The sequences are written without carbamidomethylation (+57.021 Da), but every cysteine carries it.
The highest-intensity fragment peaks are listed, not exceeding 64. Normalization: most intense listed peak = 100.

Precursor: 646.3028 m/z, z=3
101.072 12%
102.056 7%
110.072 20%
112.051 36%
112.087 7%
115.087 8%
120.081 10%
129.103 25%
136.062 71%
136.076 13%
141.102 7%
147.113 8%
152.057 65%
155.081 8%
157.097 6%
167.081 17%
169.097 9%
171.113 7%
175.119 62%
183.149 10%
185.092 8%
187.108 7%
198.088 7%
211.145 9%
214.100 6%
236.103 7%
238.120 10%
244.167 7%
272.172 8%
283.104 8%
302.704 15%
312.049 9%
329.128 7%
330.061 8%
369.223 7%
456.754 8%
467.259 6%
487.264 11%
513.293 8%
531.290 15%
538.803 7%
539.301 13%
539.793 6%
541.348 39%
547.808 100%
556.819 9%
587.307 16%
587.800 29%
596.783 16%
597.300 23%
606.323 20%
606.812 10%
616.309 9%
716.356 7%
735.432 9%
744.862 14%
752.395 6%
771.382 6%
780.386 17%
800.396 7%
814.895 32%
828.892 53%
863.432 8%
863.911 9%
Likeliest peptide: IPS[Phospho]AGGYPSRAPSPAASDR
ID confidence: 90%
Elemental formula: C79H126N25O30P
Calculated mass: 1935.8840 Da
Share of listed intensity explained: 19%
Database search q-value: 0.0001
Protein match: SH3 domain signaling protein (NCU01883, Q7SHC3)
Organism: Neurospora crassa
Fragment annotation: y1 (175.119), y17-H3PO4 2+ (814.895), y16 2+ (780.386), y15 2+ (744.862), immonium Y (136.076), a2 (183.149), b2 (211.145), y6 (616.309), y18-H3PO4 2+ (863.432), y8 (800.396), immonium R-NH3 (112.087), y14 2+ (716.356), y16-H2O 2+ (771.382)

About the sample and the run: This sample is of Neurospora crassa origin. The sample: strain: FGSC 2489; genotype: wild type; medium: Vogel's salts, pre-grown on 2% sucrose; treatment: D-galacturonic acid + L-rhamnose; dose: 1 mM each; time: 2 minute; extract: IMAC phosphopeptide enrichment. Digest: trypsin. Instrument = Q Exactive.